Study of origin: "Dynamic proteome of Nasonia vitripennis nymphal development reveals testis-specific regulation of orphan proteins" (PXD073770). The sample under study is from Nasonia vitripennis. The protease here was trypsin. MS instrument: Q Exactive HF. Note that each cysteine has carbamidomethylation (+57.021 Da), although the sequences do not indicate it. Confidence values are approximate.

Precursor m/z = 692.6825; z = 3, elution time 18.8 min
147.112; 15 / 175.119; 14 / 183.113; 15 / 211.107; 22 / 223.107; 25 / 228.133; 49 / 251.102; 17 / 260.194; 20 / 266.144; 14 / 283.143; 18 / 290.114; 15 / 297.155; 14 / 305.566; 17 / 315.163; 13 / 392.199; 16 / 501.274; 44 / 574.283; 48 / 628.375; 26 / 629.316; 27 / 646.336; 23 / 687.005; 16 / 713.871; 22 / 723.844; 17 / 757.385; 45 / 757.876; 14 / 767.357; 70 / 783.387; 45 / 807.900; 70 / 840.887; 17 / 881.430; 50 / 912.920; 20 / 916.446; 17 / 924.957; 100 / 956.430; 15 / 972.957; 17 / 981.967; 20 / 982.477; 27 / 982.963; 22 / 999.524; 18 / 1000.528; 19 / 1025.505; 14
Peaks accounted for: 147.112 (y_1), 211.107 (b_2-NH3), 228.133 (b_2), 260.194 (y_2), 297.155 (b_3-H2O), 315.163 (b_3), 392.199 (y_7++), 629.316 (y_6-NH3), 646.336 (y_6), 687.005 (prec-NH3+++), 713.871 (y_13++), 757.385 (y_14++), 783.387 (y_7), 807.900 (y_15++), 881.430 (y_16++), 916.446 (y_17-NH3++), 924.957 (y_17++), 972.957 (y_18-H2O++), 981.967 (y_18++), 982.477 (y_18++ isotope)
Rank 1: INSFTSSAKDNKHGEAELK (0.99)
PTMs: none
Calculated monoisotopic mass: 2075.0283 Da
Mass error: -1.3 ppm
Matched intensity: 57%
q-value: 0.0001
Observed mass: 2075.026 Da